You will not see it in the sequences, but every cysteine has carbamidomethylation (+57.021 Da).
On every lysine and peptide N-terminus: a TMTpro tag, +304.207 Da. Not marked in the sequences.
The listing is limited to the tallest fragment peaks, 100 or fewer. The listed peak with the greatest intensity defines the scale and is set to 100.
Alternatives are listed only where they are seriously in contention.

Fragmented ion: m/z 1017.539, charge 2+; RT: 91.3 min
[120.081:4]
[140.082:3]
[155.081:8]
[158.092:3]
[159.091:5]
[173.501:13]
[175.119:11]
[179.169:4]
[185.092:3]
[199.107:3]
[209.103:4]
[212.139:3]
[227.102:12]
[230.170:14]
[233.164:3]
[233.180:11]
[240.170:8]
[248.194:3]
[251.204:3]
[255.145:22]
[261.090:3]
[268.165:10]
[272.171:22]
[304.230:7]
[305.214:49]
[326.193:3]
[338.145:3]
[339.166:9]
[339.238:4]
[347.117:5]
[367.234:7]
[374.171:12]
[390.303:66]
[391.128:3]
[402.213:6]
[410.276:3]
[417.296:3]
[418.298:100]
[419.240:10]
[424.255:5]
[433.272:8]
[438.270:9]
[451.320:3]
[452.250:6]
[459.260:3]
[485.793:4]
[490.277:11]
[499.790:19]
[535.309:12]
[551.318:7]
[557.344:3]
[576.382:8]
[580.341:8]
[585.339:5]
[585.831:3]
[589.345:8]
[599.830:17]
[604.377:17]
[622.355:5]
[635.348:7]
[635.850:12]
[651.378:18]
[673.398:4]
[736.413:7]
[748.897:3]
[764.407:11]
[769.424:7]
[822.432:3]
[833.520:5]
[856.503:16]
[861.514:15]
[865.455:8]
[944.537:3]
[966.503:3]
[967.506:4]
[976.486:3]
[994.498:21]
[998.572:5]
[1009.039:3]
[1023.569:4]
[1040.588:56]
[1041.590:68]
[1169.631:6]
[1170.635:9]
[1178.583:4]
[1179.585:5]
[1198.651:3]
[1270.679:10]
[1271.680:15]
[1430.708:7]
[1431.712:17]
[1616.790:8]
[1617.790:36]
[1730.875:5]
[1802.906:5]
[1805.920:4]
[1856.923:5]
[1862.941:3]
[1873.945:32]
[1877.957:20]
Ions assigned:
- Imm-F, 120.081
- internal PG, 155.081
- y1-NH3, 158.092
- Imm-W, 159.091
- y1, 175.119
- internal PS, 185.092
- internal EP-CO, 199.107
- internal EP, 227.102
- y2-NH3, 255.145
- internal PGI, 268.165
- y2, 272.171
- intact tag, 305.214
- internal PSPG, 339.166
- internal WC, 347.117
- internal PGIV, 367.234
- a1, 390.303
- internal CTE, 391.128
- y3-NH3, 402.213
- b1, 418.298
- y3, 419.240
- internal PGIVA, 438.270
- internal PSPGI, 452.250
- y4, 490.277
- internal PSPGIV, 551.318
- a2, 576.382
- internal PGIVAF, 585.339
- y5, 589.345
- b2, 604.377
- a3, 736.413
- b3, 764.407
- y8, 856.503
- b4, 865.455
- a5, 966.503
- a5 M+1, 967.506
- b5-H2O, 976.486
- b5, 994.498
- parent-NH3^2+, 1009.039
- y10-NH3, 1023.569
- y10, 1040.588
- y10 M+1, 1041.590
- y11, 1169.631
- b7, 1178.583
- b7 M+1, 1179.585
- y12, 1270.679
- y12 M+1, 1271.680
- y13, 1430.708
- y14, 1616.790
Plausible peptides: {"IWCTEPSPGIVAFPR": "very strong, 99%"}
Modified residues: only the fixed ones; Elemental formula: C88[13C]7H145N21[15N]2O24S; Calculated monoisotopic mass: 2033.0729 Da; Explained intensity: 62%; Bonds covered: 11 of 14; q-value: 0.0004; Observed mass: 2033.063 Da; Order not shown by the fragments: P6-S7, P8-I10

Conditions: The sample derives from Rattus norvegicus. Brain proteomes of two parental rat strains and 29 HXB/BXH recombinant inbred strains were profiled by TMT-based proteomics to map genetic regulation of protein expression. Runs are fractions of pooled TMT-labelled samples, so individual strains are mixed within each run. Sample conditions: material: whole brain. The enzyme used for digestion was trypsin. The peptide ions were fragmented by HCD; the mass spectrometer was Orbitrap Fusion.